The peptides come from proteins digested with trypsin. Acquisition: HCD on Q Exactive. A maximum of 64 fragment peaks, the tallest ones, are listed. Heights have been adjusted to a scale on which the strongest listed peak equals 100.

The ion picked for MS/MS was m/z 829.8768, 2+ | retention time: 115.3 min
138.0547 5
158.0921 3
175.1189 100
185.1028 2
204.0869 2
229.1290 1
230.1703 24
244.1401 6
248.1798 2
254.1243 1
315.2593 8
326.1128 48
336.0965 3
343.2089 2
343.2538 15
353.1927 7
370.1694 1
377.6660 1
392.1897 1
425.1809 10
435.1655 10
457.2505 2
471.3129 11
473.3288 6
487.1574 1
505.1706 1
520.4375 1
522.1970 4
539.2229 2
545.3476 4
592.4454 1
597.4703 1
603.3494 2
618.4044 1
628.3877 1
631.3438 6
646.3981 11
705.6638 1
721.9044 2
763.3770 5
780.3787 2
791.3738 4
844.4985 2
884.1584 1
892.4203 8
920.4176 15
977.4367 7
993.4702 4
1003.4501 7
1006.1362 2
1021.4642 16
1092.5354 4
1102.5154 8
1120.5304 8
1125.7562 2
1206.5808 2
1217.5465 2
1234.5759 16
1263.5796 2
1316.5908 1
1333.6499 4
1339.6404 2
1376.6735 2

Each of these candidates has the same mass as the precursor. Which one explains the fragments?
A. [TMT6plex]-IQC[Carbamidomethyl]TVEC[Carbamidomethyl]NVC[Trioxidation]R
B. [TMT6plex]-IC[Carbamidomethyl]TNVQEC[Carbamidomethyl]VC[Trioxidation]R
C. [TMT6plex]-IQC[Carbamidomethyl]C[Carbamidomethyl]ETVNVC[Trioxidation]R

(C)

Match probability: 0.90
Labelled peaks:
y1-NH3+: 158.0921
y1+: 175.1189
whole tag: 230.1703
a1+: 315.2593
y2+: 326.1128
b1+: 343.2538
y6++: 370.1694
y3+: 425.1809
b2+: 471.3129
y4-NH3+: 522.1970
y4+: 539.2229
a3+: 603.3494
b3+: 631.3438
a4+: 763.3770
b4+: 791.3738
a5+: 892.4203
b5+: 920.4176
a6+: 993.4702
b6-H2O+: 1003.4501
b6+: 1021.4642
a7+: 1092.5354
b7-H2O+: 1102.5154
b7+: 1120.5304
a8+: 1206.5808
b8-NH3+: 1217.5465
b8+: 1234.5759
b9+: 1333.6499